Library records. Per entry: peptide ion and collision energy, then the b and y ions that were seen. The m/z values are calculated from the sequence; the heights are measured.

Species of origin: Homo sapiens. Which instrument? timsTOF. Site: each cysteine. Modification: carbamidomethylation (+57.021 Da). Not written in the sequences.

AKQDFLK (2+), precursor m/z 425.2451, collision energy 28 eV
260.197/68 [y2] 407.265/14 [y3] 443.225/28 [b4] 522.292/32 [y4] 590.293/60 [b5] 650.351/100 [y5] 703.377/29 [b6] 778.446/67 [y6]

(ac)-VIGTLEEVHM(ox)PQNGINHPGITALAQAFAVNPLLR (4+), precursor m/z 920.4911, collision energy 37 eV
465.282/100 [y8 2+] 498.340/50 [y4] 500.801/60 [y9 2+] 564.830/89 [y10 2+] 612.383/71 [y5] 696.845/45 [b12 2+] 711.451/34 [y6] 782.488/65 [y7]
876.512/57 [y17 2+] 883.477/95 [b8] 929.557/98 [y8] 1000.594/23 [y9] 1041.507/34 [b19 2+] 1128.652/37 [y10] 1199.690/38 [y11] 1484.858/40 [y14]

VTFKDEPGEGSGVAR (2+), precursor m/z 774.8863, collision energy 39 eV
348.192/38 [b3] 489.278/61 [y5] 546.299/69 [y6] 591.314/32 [b5] 675.342/61 [y7] 720.356/53 [b6] 732.363/37 [y8] 829.416/74 [y9]
874.430/40 [b8] 958.459/100 [y10] 1073.486/82 [y11] 1201.581/21 [y12] 1348.649/37 [y13]

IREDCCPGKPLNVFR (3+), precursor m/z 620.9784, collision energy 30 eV
373.221/100 [y6 2+] 437.269/59 [y7 2+] 466.192/51 [b7 2+] 514.262/51 [b4] 535.299/50 [y4] 558.750/84 [b9 2+] 607.276/36 [b10 2+] 648.383/19 [y5]
663.818/39 [b11 2+] 674.293/59 [b5] 674.337/14 [y11 2+] 745.436/96 [y6] 834.323/34 [b6] 873.531/36 [y7] 930.552/23 [y8] 988.398/24 [b8]
1027.605/36 [y9] 1116.492/5 [b9]

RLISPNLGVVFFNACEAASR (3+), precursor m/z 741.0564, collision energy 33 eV
333.188/31 [y3] 383.277/41 [b3] 397.748/77 [b7 2+] 404.225/43 [y4] 426.259/92 [b8 2+] 439.693/77 [y8 2+] 475.793/94 [b9 2+] 525.327/59 [b10 2+]
533.268/88 [y5] 598.861/99 [b11 2+] 681.404/27 [b6] 685.830/80 [y12 2+] 693.298/47 [y6] 729.417/34 [b13 2+] 764.336/63 [y7] 764.935/67 [b14 2+]
851.510/78 [b8] 878.378/24 [y8] 950.578/55 [b9] 1025.447/100 [y9] 1049.647/47 [b10] 1172.515/19 [y10] 1196.715/37 [b11] 1271.584/16 [y11]

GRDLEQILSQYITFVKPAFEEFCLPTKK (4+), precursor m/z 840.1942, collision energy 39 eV
406.717/100 [b7 2+] 442.241/32 [b4] 463.259/46 [b8 2+] 473.308/14 [y4] 506.775/31 [b9 2+] 570.804/52 [b10 2+] 571.283/74 [b5] 586.392/36 [y5]
652.336/52 [b11 2+] 699.342/24 [b6] 733.871/16 [y12 2+] 746.423/21 [y6] 797.919/15 [y13 2+] 812.426/77 [b7] 893.491/23 [y7] 925.510/38 [b8]
971.511/33 [y16 2+] 1012.542/48 [b9] 1022.534/43 [y8] 1028.053/34 [y17 2+] 1109.584/41 [y18 2+] 1140.601/65 [b10] 1151.577/20 [y9] 1173.614/28 [y19 2+]
1217.130/82 [y20 2+] 1466.735/30 [y12]

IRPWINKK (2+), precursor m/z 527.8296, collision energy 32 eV
275.208/42 [y2] 389.251/100 [y3] 553.325/81 [b4] 666.409/68 [b5] 780.452/90 [b6] 785.467/65 [y6] 908.547/47 [b7]

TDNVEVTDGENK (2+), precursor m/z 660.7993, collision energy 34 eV
217.082/69 [b2] 331.125/94 [b3] 430.193/42 [b4] 447.220/44 [y4] 559.236/77 [b5] 562.247/45 [y5] 658.304/67 [b6] 663.294/88 [y6]
762.363/99 [y7] 874.379/100 [b8] 891.405/42 [y8] 990.474/21 [y9] 1104.517/13 [y10]